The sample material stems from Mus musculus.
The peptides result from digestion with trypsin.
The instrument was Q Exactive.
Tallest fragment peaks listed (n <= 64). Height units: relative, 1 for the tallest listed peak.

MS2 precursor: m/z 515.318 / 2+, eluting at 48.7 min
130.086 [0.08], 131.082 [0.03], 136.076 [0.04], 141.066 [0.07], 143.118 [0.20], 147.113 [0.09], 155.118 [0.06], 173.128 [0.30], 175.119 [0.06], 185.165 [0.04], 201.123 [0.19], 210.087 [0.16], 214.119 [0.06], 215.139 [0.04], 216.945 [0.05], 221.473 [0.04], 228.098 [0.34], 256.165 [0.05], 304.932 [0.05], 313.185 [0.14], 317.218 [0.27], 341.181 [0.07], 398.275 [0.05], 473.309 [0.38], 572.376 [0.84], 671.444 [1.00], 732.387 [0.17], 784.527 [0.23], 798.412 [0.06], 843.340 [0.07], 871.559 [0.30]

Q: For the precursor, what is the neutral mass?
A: Using (m/z − 1.00728) × 2, the mass is 1028.621 Da.

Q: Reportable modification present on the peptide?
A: Yes, it is modified: formylation on K7.

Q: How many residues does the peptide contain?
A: 10 residues in total.

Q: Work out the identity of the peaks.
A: 130.086: y1-NH3, 131.082: a2, 141.066: b2-H2O, 147.113: y1, 173.128: internal SL-CO, 201.123: internal SL, 214.119: internal K[+27.9949]G, 228.098: b3-H2O, 256.165: internal VK[+27.9949], 313.185: internal VK[+27.9949]G, 317.218: y3, 341.181: b4-H2O, 473.309: y4, 572.376: y5, 671.444: y6, 784.527: y7, 871.559: y8

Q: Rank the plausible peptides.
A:
1) GTSLVVK[+27.9949]GLK 0.90

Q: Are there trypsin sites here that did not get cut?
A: The peptide contains none.

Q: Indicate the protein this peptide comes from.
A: Titin (Ttn, A2ASS6), residues 32073 to 32082.

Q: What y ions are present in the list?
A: y1, y3, y4, y5, y6, y7 and y8.

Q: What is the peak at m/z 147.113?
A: m/z 147.113 = y1; the last residue (K), charge 1+.